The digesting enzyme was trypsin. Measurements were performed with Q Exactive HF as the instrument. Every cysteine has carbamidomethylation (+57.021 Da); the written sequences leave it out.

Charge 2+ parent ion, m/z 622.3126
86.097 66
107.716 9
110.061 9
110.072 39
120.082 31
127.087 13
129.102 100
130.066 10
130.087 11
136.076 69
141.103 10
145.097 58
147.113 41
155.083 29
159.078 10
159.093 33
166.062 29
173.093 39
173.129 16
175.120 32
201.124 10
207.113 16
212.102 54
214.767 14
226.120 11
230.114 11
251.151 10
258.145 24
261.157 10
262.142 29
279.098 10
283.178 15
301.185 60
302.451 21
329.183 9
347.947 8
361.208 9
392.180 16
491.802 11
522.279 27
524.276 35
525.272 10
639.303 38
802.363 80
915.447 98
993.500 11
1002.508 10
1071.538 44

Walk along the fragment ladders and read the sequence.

The neutral mass calculated from the precursor m/z 622.3126 and charge 2+ is 1242.611 Da.

y ladder, starting at 19.018 for water plus a proton, read from the C-terminus:
y1 147.113: +128.095 = K
y2 262.142: +115.029 = perhaps D
y3 361.208: +99.066 = V
y4 524.276: +163.068 = Y
y5 639.303: +115.027 = D
y6 802.363: +163.060 = Y
y7 915.447: +113.084 = L/I
y? 1071.538: +156.091 = a gap that could be R, or G + V
Gap from the last y ion to MH+: 172.08 = a gap that could be A + T

Reading from the N-terminal end, the b series starts at a proton (1.007):
b2 173.093: +172.086 = a gap that could be A + T
b3 230.114: +57.021 = G
b4 329.183: +99.069 = V

Putting the steps together: <gap 172.086>GVLYDYV<gap 115.029>K. This is not a full sequence. L is written for L/I.

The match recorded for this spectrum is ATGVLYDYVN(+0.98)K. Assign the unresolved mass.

Gap 172.086 -> AT (172.085)
Gap 115.029 -> N(+0.98) (115.027)
Whole peptide: calculated 1242.613 Da, measured 1242.611.

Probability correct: 99%
Fragment annotation:
Imm-L/I 86.097
y1-H2O 129.102
y1-NH3 130.087
Imm-Y 136.076
a2 145.097
y1 147.113
b2-H2O 155.083
internal TG 159.078
b2 173.093
b3-H2O 212.102
b3 230.114
internal TGV 258.145
y2 262.142
internal YD 279.098
a4 301.185
b4 329.183
y3 361.208
internal LYD 392.180
y4 524.276
y5 639.303
y6 802.363
y7 915.447
y9 1071.538